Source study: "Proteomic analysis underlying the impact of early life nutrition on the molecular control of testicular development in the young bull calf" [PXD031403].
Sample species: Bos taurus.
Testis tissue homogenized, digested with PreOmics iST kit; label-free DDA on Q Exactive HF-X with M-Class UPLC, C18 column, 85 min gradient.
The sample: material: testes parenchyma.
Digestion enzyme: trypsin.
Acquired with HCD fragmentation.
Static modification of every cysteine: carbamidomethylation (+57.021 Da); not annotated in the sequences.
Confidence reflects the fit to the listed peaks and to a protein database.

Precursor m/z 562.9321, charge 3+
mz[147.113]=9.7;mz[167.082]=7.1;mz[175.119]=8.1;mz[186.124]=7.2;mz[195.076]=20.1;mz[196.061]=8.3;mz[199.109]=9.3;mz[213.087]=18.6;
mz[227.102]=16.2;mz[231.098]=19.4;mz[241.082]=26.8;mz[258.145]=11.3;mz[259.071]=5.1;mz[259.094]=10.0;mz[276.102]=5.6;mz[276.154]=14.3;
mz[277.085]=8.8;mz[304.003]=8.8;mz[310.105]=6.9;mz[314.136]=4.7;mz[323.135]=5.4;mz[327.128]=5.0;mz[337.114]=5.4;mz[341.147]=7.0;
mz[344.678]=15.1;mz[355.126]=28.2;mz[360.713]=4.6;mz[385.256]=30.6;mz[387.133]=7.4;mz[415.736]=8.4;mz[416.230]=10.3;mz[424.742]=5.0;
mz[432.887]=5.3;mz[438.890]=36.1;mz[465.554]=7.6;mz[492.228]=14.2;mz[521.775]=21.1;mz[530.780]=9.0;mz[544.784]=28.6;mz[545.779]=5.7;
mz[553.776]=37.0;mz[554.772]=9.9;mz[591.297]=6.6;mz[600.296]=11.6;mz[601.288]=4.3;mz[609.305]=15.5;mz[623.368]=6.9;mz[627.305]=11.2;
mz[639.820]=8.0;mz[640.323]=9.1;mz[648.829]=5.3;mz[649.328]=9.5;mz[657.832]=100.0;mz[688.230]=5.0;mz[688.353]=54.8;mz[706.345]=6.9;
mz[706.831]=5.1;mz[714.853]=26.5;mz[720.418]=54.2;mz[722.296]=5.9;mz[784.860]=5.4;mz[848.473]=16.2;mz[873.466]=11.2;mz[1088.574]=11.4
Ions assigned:
* 147.11 = y1 +K
* 276.15 = y2 +E
* 492.23 = y4 +SE
* 591.30 = y5 +V
* 688.35 = y6 +P
* 344.68 = y6^2
* 873.47 = y8 +GK
* 1088.57 = y10 +SQ
* 544.78 = y10^2
* 609.31 = y11^2 +E
* 657.83 = y12^2 +P
* 438.89 = y12^3
* 714.85 = y13^2 +N
* 259.09 = b2 +EE
* 258.15 = y2-H2O
* 600.30 = y11-H2O^2
* 648.83 = y12-H2O^2
* 649.33 = y12-NH3^2
* 706.35 = y13-NH3^2
* 241.08 = b2-H2O
* 355.13 = b3-H2O
* 231.10 = a2
* 186.12 = int. GK
* 199.11 = int. PE-CO
* 227.10 = int. PE
* 314.14 = int. PES
* 323.14 = int. ENP-H2O
* 341.15 = int. ENP
Proposed peptide: EENPESQGKPVSEEK
Conf.: 0.99
Modified residues: none; Chemical formula: C69H111N19O30; Monoisotopic mass: 1685.7744 Da; Protein match: Transcription elongation factor A protein-like 4 (TCEAL4, A0AAA9TRF8); Organism: Bos taurus; Observed mass: 1685.774 Da; Stretches of unproven order: S6-Q7, G8-K9, S12-E13